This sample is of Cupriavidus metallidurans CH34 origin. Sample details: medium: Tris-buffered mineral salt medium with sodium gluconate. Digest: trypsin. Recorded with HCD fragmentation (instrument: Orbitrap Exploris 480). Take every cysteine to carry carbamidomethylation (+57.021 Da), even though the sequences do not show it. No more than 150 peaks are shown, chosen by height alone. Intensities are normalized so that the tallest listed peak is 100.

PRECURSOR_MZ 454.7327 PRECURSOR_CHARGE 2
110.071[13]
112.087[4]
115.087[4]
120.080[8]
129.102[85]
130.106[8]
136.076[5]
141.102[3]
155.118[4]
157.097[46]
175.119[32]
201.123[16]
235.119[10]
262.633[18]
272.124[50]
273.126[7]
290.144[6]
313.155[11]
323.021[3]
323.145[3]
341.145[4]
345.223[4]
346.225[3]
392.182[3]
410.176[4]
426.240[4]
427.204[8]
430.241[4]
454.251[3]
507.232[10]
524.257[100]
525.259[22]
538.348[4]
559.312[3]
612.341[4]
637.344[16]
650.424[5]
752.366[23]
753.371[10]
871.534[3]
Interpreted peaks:
175.119 → y1 +R
290.144 → y2 +D
427.204 → y3 +H
524.257 → y4 +P
262.633 → y4 2+
637.344 → y5 +I
752.366 → y6 +D
157.097 → b2 +GV
272.124 → b3 +D
410.176 → y3-NH3
507.232 → y4-NH3
129.102 → a2
235.119 → PH internal
110.071 → imm(H)
112.087 → imm(R-NH3)
130.106 → a2 M+1
273.126 → b3 M+1
525.259 → y4 M+1
753.371 → y6 M+1
Candidate: GVDIPHDR
Assignment confidence: high
Molecular formula: C38H61N13O13; Calculated monoisotopic mass: 907.4512 Da; Bond coverage: 6 of 7; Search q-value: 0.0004; Protein match: 2-C-methyl-D-erythritol 2,4-cyclodiphosphate synthase (ispF, Q1LLZ4); Protein's organism: Cupriavidus metallidurans; Observed mass: 907.451 Da; Peptide ends: one end was not made by the enzyme